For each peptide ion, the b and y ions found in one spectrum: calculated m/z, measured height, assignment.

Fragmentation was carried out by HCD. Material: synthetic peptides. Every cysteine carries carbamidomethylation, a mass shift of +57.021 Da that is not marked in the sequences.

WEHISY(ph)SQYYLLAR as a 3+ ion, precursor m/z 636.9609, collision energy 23
175.119: 9.0 <y_1>,
246.156: 14.0 <y_2>,
318.197: 5.0 <y_5^2>,
359.240: 41.0 <y_3>,
399.729: 16.0 <y_6^2>,
448.671: 5.0 <b_6^2>,
472.324: 75.0 <y_4>,
492.187: 12.0 <b_7^2>,
556.216: 30.0 <b_8^2>,
566.272: 4.0 <b_4>,
635.388: 100.0 <y_5>,
637.748: 25.0 <b_9^2>,
719.279: 4.0 <b_10^2>,
798.451: 54.0 <y_6>,
896.334: 10.0 <b_6>,
983.366: 9.0 <b_7>,
1111.424: 42.0 <b_8>,
1274.488: 19.0 <b_9>

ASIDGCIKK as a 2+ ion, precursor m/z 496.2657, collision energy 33
147.113: 8.0 <y_1>,
159.076: 17.0 <b_2>,
275.208: 14.0 <y_2>,
303.176: 2.0 <y_5^2>,
360.689: 4.0 <y_6^2>,
387.187: 3.0 <b_4>,
388.292: 4.0 <y_3>,
417.231: 20.0 <y_7^2>,
460.747: 22.0 <y_8^2>,
548.323: 3.0 <y_4>,
605.344: 40.0 <y_5>,
720.371: 100.0 <y_6>,
833.455: 30.0 <y_7>,
920.487: 10.0 <y_8>

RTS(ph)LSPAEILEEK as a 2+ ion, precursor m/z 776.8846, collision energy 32
147.113: 60.0 <y_1>,
276.155: 81.0 <y_2>,
361.665: 6.0 <b_6^2>,
397.184: 4.0 <b_7^2>,
405.198: 45.0 <y_3>,
425.154: 6.0 <b_3>,
461.705: 19.0 <b_8^2>,
518.282: 62.0 <y_4>,
538.238: 6.0 <b_4>,
574.789: 5.0 <b_10^2>,
625.271: 24.0 <b_5>,
631.366: 36.0 <y_5>,
760.409: 9.0 <y_6>,
793.360: 16.0 <b_7>,
831.446: 4.0 <y_7>,
922.403: 100.0 <b_8>,
928.499: 43.0 <y_8>,
1015.531: 24.0 <y_9>,
1035.487: 75.0 <b_9>,
1128.615: 20.0 <y_10>,
1148.571: 28.0 <b_10>,
1277.614: 37.0 <b_11>,
1295.613: 4.0 <y_11>,
1406.656: 15.0 <b_12>

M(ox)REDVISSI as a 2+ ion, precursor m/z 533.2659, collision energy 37
132.102: 37.0 <y_1>,
219.134: 43.0 <y_2>,
274.610: 4.0 <b_4^2>,
304.144: 1.0 <b_2>,
306.166: 5.0 <y_3>,
433.186: 1.0 <b_3>,
548.213: 76.0 <b_4>,
647.282: 100.0 <b_5>,
760.366: 25.0 <b_6>,
847.398: 9.0 <b_7>,
934.430: 4.0 <b_8>

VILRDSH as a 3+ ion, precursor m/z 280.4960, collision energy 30
156.077: 100.0 <y_1>,
213.160: 2.0 <b_2>,
243.109: 35.0 <y_2>,
257.622: 4.0 <y_4^2>,
314.164: 50.0 <y_5^2>,
358.136: 12.0 <y_3>,
370.706: 27.0 <y_6^2>,
514.237: 22.0 <y_4>,
627.321: 54.0 <y_5>

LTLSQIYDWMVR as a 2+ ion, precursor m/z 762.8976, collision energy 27
175.119: 16.0 <y_1>,
215.139: 34.0 <b_2>,
274.187: 5.0 <y_2>,
328.223: 4.0 <b_3>,
405.228: 15.0 <y_3>,
415.255: 6.0 <b_4>,
543.314: 12.0 <b_5>,
591.307: 25.0 <y_4>,
599.290: 4.0 <y_9^2>,
655.832: 10.0 <y_10^2>,
656.398: 3.0 <b_6>,
706.334: 36.0 <y_5>,
869.397: 100.0 <y_6>,
982.482: 65.0 <y_7>,
1110.540: 34.0 <y_8>,
1197.572: 90.0 <y_9>,
1310.656: 28.0 <y_10>,
1411.704: 5.0 <y_11>

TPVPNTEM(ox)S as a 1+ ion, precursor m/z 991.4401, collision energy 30
199.108: 4.0 <b_2>,
253.085: 9.0 <y_2>,
298.176: 7.0 <b_3>,
382.128: 4.0 <y_3>,
395.229: 3.0 <b_4>,
483.176: 5.0 <y_4>,
509.272: 3.0 <b_5>,
597.218: 2.0 <y_5>,
610.320: 4.0 <b_6>,
694.271: 100.0 <y_6>,
739.362: 6.0 <b_7>,
793.340: 7.0 <y_7>,
886.398: 3.0 <b_8>

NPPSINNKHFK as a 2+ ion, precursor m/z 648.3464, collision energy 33
147.113: 12.0 <y_1>,
212.103: 17.0 <b_2>,
294.181: 17.0 <y_2>,
309.156: 6.0 <b_3>,
431.240: 13.0 <y_3>,
450.756: 2.0 <y_7^2>,
494.272: 4.0 <y_8^2>,
542.799: 41.0 <y_9^2>,
575.294: 3.0 <b_10^2>,
591.325: 100.0 <y_10^2>,
623.315: 2.0 <b_6>,
673.378: 2.0 <y_5>,
787.421: 11.0 <y_6>,
865.453: 2.0 <b_8>,
900.505: 5.0 <y_7>,
987.537: 11.0 <y_8>,
1084.590: 69.0 <y_9>,
1149.580: 2.0 <b_10>

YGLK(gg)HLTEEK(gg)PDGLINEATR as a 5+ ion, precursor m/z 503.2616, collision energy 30
175.119: 31.0 <y_1>,
221.092: 6.0 <b_2>,
276.167: 100.0 <y_2>,
347.204: 80.0 <y_3>,
357.190: 7.0 <b_5^2>,
413.732: 12.0 <b_6^2>,
464.256: 12.0 <b_7^2>,
476.246: 50.0 <y_4>,
494.757: 5.0 <y_9^2>,
528.777: 9.0 <b_8^2>,
543.283: 5.0 <y_10^2>,
547.274: 6.0 <b_12^3>,
566.281: 11.0 <b_13^3>,
576.314: 12.0 <b_4>,
590.289: 49.0 <y_5>,
593.299: 17.0 <b_9^2>,
603.976: 16.0 <b_14^3>,
703.373: 5.0 <y_6>,
713.373: 14.0 <b_5>,
714.367: 19.0 <b_10^2>,
762.894: 6.0 <b_11^2>,
820.407: 18.0 <b_12^2>,
826.457: 13.0 <b_6>,
848.918: 16.0 <b_13^2>,
905.460: 24.0 <b_14^2>,
927.505: 6.0 <b_7>,
1185.590: 6.0 <b_9>

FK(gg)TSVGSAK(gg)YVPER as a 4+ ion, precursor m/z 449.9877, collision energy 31
175.119: 17.0 <y_1>,
201.111: 15.0 <y_3^2>,
304.162: 6.0 <y_2>,
326.179: 1.0 <y_7^3>,
390.214: 6.0 <b_2>,
401.214: 100.0 <y_3>,
453.246: 3.0 <y_6^2>,
488.764: 3.0 <y_7^2>,
491.261: 4.0 <b_3>,
500.283: 10.0 <y_4>,
532.280: 2.0 <y_8^2>,
560.791: 1.0 <y_9^2>,
567.799: 3.0 <b_9^2>,
578.293: 7.0 <b_4>,
649.330: 2.0 <b_10^2>,
663.346: 17.0 <y_5>,
677.362: 6.0 <b_5>,
734.383: 3.0 <b_6>,
821.415: 2.0 <b_7>,
892.452: 4.0 <b_8>,
905.484: 2.0 <y_6>

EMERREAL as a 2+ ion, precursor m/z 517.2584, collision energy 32
132.102: 30.0 <y_1>,
203.139: 17.0 <y_2>,
261.090: 6.0 <b_2>,
322.696: 100.0 <y_5^2>,
351.671: 21.0 <b_5^2>,
387.217: 6.0 <y_6^2>,
416.193: 46.0 <b_6^2>,
451.711: 72.0 <b_7^2>,
452.737: 90.0 <y_7^2>,
488.283: 13.0 <y_4>,
546.234: 3.0 <b_4>

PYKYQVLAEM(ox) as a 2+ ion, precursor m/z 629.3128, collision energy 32
166.053: 100.0 <y_1>,
261.123: 11.0 <b_2>,
295.096: 24.0 <y_2>,
366.133: 24.0 <y_3>,
389.218: 21.0 <b_3>,
390.208: 4.0 <b_6^2>,
479.217: 12.0 <y_4>,
546.790: 2.0 <b_9^2>,
552.282: 12.0 <b_4>,
578.285: 4.0 <y_5>,
680.340: 16.0 <b_5>,
779.409: 23.0 <b_6>,
869.407: 1.0 <y_7>,
892.493: 17.0 <b_7>,
963.530: 11.0 <b_8>,
997.502: 6.0 <y_8>,
1092.572: 6.0 <b_9>,
1160.566: 3.0 <y_9>